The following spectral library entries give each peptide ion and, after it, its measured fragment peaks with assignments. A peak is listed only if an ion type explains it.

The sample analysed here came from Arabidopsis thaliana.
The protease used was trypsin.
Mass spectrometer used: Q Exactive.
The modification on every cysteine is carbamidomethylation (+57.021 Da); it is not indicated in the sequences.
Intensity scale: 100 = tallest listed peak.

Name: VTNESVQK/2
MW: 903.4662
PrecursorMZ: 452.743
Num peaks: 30
129.103 39 y1-18
130.087 16 y1-17
147.114 20 y1
173.129 79 a2
183.114 11 b2-18
187.110 4 int. SV
198.090 3 int. TN-18
201.125 30 b2
216.099 16 int. TN
226.084 10 int. NE-18
228.136 6 int. VQ
244.094 25 int. NE
257.163 19 y2-18
258.146 40 y2-17
275.173 40 y2
297.158 4 b3-18
313.116 19 int. NES-18
315.167 5 b3
331.129 5 int. NES
345.142 9 int. TNE
374.242 18 y3
461.275 43 y4
513.234 6 b5-18
531.238 3 b5
572.308 6 y5-18
590.316 32 y5
687.332 15 y6-17
704.362 100 y6
788.384 14 y7-17
805.410 84 y7
Estimated confidence: very strong

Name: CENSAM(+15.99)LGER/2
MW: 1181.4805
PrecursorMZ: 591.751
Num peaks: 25
133.044 45 a1
158.093 4 y1-17
159.077 5 int. SA
175.120 34 y1
262.087 77 a2
272.073 10 b2-18
290.082 49 b2
304.163 7 y2
361.186 39 y3
404.127 15 b3
474.269 39 y4
491.156 5 b4
557.307 27 y5-64
582.741 5 precursor-18^2+
621.307 27 y5
628.345 36 y6-64
692.344 26 y6
715.378 45 y7-64
779.375 32 y7
829.421 100 y8-64
875.402 4 y8-18
876.391 12 y8-17
893.419 60 y8
958.469 14 y9-64
1022.462 9 y9
Estimated confidence: very strong